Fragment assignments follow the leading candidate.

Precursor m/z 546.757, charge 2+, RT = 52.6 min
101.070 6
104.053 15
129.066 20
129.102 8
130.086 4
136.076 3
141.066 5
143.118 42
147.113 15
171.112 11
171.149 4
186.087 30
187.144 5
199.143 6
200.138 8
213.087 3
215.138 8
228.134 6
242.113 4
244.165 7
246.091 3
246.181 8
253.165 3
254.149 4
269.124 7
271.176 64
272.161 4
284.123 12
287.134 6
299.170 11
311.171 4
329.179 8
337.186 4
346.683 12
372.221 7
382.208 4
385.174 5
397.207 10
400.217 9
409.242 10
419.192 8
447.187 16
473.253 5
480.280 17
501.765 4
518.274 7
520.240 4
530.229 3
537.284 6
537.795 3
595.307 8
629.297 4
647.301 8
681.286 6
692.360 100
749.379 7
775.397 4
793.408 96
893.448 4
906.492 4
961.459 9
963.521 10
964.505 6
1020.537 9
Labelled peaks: [(147.113, "y_1 +K"), (244.165, "y_2 +P"), (961.459, "y_9"), (246.091, "b_3 +MGG"), (129.102, "y_1-H2O"), (130.086, "y_1-NH3"), (104.053, "imm(M)")]
Proposed peptide: MGGMETELPK - probable
Modifications: none | Molecular formula: C45H77N11O16S2 | Calculated mass: 1091.4991 Da | Backbone bonds with an ion: 4 of 9 | Precursor neutral mass: 1091.499 Da
Further peaks fit a co-eluting peptide: AGGITPDAYVK (2+), giving b_2 129.066, b_3 186.087, y_2 246.181, b_4 299.170, b_5 400.217, y_3 409.242, y_4 480.280, y_5 595.307, y_6 692.360, y_7 793.408, y_8 906.492, y_9 963.521, y_10 1020.537

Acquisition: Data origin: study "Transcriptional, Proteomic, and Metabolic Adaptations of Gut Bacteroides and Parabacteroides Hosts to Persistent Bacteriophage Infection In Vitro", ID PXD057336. The proteins were cleaved with trypsin. Spectra were acquired by HCD fragmentation; the instrument was Orbitrap Exploris 480.